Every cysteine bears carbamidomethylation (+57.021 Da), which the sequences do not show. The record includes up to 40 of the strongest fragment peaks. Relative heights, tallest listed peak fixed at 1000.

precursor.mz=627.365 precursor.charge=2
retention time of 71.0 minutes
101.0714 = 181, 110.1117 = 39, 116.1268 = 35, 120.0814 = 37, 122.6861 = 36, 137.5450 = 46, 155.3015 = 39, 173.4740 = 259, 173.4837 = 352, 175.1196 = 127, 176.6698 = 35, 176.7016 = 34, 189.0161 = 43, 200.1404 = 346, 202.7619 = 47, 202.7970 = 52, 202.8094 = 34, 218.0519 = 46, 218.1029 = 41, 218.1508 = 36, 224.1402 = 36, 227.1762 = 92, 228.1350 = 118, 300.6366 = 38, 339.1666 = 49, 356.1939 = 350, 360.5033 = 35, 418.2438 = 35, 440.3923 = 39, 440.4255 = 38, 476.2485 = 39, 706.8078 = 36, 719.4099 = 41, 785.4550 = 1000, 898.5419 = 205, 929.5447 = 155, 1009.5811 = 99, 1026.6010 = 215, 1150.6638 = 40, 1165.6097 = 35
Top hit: NLQLPLVVSDR
Confidence in the match: 99%
Modifications: none; Elemental formula: C55H96N16O17; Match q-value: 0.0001; Precursor neutral mass: 1252.715 Da; Stretches of unproven order: N1-L2, P5-V7, V8-D10
Matched peaks:
101.0714: immonium Q
175.1196: y1
200.1404: a2
228.1350: b2
339.1666: b3-17
356.1939: b3
476.2485: y4
785.4550: y7
898.5419: y8
1009.5811: y9-17
1026.6010: y9

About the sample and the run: organism=Nitratidesulfovibrio vulgaris str. Hildenborough. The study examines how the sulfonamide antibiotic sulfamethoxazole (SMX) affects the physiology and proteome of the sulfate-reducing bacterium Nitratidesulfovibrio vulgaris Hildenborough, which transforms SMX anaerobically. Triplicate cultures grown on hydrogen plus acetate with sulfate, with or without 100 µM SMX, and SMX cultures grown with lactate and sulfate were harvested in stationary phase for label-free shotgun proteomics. Sample details: strain: Hildenborough DSM 644; material: whole cell pellet; treatment: no sulfamethoxazole; dose: 0 µM; medium: hydrogen, acetate, sulfate; time: day 31, late stationary phase; extract: tryptic digest of crude extract. Digestion protease: trypsin. MS2 spectra: HCD, acquired on Orbitrap Fusion.